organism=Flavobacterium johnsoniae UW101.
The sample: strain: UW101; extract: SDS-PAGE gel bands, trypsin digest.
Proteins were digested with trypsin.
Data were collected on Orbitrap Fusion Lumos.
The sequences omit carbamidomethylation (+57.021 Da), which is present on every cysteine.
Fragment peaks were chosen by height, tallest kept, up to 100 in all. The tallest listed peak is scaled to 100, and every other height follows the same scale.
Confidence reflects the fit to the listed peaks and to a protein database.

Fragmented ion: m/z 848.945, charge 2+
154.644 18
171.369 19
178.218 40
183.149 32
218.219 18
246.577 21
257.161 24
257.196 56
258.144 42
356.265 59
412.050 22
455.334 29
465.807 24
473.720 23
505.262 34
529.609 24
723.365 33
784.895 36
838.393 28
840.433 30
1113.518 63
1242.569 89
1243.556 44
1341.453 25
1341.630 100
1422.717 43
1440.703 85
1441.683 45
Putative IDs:
1) KKVVEFQDFATEQK | very strong, 99%
Formula: C77H121N19O24
Share of listed intensity explained: 68%
Bond coverage: 9 of 13
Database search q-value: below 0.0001
Protein: Large ribosomal subunit protein uL3 (rplC, A5FMY1)
Precursor neutral mass: 1695.875 Da
Residues whose order the peaks leave open: F6-Q7, F9-A10, T11-E12, Q13-K14
Marked peaks: y2-H2O at 257.161, b2 at 257.196, y2-NH3 at 258.144, b3 at 356.265, b4 at 455.334, y4 at 505.262, y6 at 723.365, y13++ at 784.895, y7 at 838.393, precursor-NH3++ at 840.433, y9 at 1113.518, y10 at 1242.569, y11 at 1341.630, b12 at 1422.717, y12 at 1440.703